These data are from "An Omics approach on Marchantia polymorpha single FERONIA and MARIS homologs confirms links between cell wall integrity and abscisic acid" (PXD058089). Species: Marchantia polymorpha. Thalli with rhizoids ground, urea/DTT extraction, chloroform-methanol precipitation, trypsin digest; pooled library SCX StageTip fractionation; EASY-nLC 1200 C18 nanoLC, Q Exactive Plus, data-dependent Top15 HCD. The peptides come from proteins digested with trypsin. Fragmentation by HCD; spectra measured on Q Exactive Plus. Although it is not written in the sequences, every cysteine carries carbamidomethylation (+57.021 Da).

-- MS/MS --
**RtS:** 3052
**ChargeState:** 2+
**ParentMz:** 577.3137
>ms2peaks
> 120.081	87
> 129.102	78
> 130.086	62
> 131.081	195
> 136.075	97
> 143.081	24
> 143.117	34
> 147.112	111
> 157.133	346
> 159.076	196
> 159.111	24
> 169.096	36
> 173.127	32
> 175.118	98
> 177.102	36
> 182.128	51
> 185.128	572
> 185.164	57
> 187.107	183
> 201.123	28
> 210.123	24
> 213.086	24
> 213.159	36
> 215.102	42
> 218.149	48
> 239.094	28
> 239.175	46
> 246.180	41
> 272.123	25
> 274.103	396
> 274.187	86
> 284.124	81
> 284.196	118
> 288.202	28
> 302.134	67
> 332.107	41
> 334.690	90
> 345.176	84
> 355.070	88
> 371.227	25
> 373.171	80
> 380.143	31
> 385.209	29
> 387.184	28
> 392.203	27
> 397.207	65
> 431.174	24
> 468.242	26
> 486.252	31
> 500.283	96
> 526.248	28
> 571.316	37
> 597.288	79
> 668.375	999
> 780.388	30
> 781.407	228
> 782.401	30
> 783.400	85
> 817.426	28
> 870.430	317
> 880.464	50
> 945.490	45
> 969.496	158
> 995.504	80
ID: ALVSDPAPEVR
Match probability: 0.99
Not ruled out: none found
PTMs: none
Precursor error: -0.9 ppm
Backbone bonds with an ion: 8 of 10
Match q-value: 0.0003
Neutral mass: 1152.613 Da
Assignments:
175.118  y1
274.187  y2
500.283  y4
571.316  y5
668.375  y6
334.690  y6(2+)
783.400  y7
392.203  y7(2+)
870.430  y8
969.496  y9
185.128  b2
284.196  b3
371.227  b4
486.252  b5
468.242  b5-H2O
157.133  a2
159.111  int(VS-CO)
169.096  int(PA)
185.164  int(LV-CO)
187.107  int(VS)
213.086  int(DP)
213.159  int(LV)
284.124  int(DPA)
302.134  int(VSD)
397.207  int(APEV)